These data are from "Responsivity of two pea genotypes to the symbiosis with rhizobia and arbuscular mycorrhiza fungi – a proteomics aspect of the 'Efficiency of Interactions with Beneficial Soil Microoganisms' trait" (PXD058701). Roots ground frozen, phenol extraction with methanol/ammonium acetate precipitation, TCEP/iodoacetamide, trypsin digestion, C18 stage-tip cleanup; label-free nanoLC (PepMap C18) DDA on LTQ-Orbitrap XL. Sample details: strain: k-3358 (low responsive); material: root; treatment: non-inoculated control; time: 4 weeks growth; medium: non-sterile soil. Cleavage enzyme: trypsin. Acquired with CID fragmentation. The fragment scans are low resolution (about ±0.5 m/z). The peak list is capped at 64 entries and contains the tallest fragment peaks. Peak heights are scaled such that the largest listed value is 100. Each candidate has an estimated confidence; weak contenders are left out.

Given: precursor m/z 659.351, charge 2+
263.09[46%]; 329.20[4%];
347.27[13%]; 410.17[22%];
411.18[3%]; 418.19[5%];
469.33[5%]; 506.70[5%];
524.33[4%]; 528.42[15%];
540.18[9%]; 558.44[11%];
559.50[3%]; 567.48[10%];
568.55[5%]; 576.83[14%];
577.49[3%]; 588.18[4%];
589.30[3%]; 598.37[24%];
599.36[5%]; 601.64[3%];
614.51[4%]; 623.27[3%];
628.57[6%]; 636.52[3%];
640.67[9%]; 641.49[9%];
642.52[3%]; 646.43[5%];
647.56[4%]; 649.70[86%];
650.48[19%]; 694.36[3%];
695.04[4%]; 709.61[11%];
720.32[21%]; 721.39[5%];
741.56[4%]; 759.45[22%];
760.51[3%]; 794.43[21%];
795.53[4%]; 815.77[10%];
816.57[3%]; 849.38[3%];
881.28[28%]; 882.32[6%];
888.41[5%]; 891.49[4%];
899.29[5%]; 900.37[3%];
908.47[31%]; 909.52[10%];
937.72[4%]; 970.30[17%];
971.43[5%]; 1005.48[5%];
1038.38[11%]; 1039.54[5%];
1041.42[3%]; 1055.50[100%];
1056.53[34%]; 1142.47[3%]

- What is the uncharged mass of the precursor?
  Take the m/z, subtract 1.00728, multiply what remains by 2, and you get 1316.687 Da.

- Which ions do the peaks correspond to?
  y2 (263.09), y3 (410.17), y4 (524.33), y5 (623.27), y6 (720.32), y7 (849.38), y8 (1005.48), y9++ (567.48), b4 (469.33), b5 (598.37), b7 (794.43), b8 (908.47), b9 (1055.50), b9++ (528.42), b10++ (576.83), y9-H2O++ (558.44), b8-NH3 (891.49), y3 13C (411.18), b5 13C (599.36), y6 13C (721.39), b7 13C (795.53), b8 13C (909.52), b9 13C (1056.53)

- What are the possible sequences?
  ALQREPVNFPF (very strong)

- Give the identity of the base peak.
  m/z: 1055.50 | Ion: b9 | Description: the first 9 residues (ALQREPVNF), charge 1+

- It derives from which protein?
  2-oxoglutarate dehydrogenase, mitochondrial (KIW84_035600, A0A9D4Y1Z3, Pisum sativum), residues 1013 to 1023.